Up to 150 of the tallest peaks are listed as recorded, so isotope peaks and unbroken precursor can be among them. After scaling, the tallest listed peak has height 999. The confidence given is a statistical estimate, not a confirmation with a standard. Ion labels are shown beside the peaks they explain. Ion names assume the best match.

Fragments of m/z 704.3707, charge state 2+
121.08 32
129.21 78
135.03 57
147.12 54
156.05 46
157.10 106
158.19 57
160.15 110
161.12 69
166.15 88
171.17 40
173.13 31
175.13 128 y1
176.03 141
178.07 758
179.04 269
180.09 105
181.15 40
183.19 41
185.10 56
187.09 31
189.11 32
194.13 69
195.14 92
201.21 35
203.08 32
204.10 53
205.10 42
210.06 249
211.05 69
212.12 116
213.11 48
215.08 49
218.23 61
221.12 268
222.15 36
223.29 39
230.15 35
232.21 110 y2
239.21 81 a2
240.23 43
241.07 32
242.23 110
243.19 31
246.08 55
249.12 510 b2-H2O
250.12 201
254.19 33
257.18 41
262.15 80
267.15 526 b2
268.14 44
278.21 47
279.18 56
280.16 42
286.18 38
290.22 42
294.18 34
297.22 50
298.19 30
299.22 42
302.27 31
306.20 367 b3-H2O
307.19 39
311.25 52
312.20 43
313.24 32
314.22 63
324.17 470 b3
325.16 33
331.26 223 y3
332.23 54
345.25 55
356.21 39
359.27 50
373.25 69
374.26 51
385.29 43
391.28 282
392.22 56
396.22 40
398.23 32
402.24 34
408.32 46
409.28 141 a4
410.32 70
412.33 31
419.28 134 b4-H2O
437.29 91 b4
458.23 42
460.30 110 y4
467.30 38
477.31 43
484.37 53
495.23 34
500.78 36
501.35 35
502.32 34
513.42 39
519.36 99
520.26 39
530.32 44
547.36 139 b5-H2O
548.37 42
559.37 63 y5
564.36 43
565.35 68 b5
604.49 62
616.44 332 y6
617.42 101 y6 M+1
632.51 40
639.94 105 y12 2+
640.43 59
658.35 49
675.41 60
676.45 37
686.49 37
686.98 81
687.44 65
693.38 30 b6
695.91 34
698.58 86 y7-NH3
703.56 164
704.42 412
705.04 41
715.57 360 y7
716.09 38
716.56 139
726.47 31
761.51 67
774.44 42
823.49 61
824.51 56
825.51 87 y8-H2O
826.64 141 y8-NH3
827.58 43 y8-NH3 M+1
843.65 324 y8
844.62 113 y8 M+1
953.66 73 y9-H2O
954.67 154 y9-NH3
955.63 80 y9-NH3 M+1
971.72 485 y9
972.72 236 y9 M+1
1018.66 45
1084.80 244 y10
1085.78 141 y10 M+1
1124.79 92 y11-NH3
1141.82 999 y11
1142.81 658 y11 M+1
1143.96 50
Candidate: EHGIQQVGVEVGR (99%)
PTMs: none
Chemical formula: C59H98N20O20
Explained intensity: 50%
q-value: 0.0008
Termini: one end was not made by the enzyme
Order not fixed by the main ion series: none

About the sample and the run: Digestion protease: trypsin. Fragmentation method: HCD. Fragment masses are of low resolution, good to about 0.5 m/z.